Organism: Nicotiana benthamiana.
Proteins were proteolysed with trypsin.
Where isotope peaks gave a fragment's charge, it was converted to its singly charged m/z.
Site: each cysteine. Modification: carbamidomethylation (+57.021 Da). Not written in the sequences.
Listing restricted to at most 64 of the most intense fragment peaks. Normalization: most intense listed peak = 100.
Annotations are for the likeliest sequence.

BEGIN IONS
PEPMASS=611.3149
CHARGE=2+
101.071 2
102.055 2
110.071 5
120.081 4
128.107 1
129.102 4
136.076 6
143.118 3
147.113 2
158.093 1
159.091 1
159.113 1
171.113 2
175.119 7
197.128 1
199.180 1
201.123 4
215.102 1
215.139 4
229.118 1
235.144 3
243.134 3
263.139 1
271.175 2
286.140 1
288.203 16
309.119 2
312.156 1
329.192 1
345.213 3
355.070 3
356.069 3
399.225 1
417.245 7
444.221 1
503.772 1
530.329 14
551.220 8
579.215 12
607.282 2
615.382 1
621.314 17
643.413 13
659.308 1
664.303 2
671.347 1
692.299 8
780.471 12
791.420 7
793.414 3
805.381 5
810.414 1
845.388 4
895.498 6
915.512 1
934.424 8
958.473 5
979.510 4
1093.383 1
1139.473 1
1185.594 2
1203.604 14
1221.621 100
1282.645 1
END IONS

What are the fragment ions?
y1 (175.119), y2 (288.203), y3 (417.245), y4 (530.329), y5 (643.413), y6 (780.471), y7 (895.498), b5 (579.215), b6 (692.299), b7 (805.381), b8 (934.424), y1-NH3 (158.093), y2-NH3 (271.175), y8-NH3^2 (503.772), b3-H2O (309.119), a5 (551.220), a6 (664.303), parent (1221.621), immonium Q (101.071), immonium E (102.055), immonium H (110.071)

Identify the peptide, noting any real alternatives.
(pyro)-QSQDHLLELR
Reliability: secure

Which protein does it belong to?
WPP domain-interacting tail-anchored protein 1 isoform X1 (LOC104244857, A0A1U7Y3F6, Nicotiana sylvestris), residues 169 to 178 (not unique: other genes encoding it, 2).